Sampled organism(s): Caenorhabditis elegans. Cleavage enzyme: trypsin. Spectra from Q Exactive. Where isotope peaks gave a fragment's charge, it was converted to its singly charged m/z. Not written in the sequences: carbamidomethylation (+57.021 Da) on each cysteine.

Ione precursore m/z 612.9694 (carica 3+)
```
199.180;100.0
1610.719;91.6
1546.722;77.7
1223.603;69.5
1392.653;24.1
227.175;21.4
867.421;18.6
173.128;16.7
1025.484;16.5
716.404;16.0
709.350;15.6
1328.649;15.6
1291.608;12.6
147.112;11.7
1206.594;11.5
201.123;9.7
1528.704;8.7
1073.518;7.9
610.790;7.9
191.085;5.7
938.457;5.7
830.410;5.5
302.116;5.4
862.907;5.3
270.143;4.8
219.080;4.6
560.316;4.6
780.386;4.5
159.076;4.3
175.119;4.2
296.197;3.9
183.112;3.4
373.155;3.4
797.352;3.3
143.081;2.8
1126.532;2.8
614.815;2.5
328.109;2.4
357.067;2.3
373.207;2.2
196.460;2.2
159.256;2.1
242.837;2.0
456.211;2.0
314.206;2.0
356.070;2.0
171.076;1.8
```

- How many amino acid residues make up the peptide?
  Number of residues: 16.

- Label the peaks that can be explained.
  147.112 y1 +K
560.316 y4 +RQE
716.404 y6 +GV
1073.518 y9 +NQD
610.790 y10 2+ +M[+15.9949]
1291.608 y11 +A
1392.653 y12 +T
1610.719 y14 +SM
227.175 b2 +II
314.206 b3 +S
1328.649 y12-CH4SO
1546.722 y14-CH4SO
797.352 y14-NH3 2+
296.197 b3-H2O
199.180 a2
173.128 internal-IS-CO
183.112 internal-IS-H2O
191.085 internal-SM-CO
201.123 internal-IS
219.080 internal-SM

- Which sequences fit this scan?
  IISMTAM[+15.9949]NQDGVRQEK
Estimated confidence: confident, 99%

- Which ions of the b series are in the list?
  b2 and b3.